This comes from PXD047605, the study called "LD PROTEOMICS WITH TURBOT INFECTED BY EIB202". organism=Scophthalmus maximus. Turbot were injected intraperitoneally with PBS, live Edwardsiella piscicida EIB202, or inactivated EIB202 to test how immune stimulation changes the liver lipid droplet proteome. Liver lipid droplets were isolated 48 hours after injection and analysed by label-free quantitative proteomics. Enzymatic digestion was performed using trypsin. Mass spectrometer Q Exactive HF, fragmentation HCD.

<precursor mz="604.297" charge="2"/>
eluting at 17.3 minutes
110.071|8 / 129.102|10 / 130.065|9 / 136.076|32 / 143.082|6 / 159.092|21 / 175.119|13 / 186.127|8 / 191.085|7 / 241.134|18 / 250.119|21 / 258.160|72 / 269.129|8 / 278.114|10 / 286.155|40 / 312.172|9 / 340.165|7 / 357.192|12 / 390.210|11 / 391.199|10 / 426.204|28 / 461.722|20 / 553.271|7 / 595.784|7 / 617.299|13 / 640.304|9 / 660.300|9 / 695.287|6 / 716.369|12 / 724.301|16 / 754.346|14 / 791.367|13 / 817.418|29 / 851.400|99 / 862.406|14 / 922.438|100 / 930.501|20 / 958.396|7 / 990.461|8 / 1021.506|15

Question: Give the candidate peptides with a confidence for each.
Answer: WVAPNSYGSAR
Confidence in the match: very strong, 99%

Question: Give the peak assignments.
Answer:
922.438,y9
851.400,y8
258.160,a2
286.155,b2
136.076,imm Y
426.204,y8^2
159.092,imm W
461.722,y9^2
1021.506,y10
754.346,y7
175.119,y1
357.192,b3
390.210,y4
640.304,y6
595.784,parent-NH3^2
553.271,y5
Probable second peptide in the scan: NYLTVAQNER, 2+, precursor 604.31. Ions: b2 278.114, b3 391.199, y5 617.299, y6 716.369, y7 817.418, y8 930.501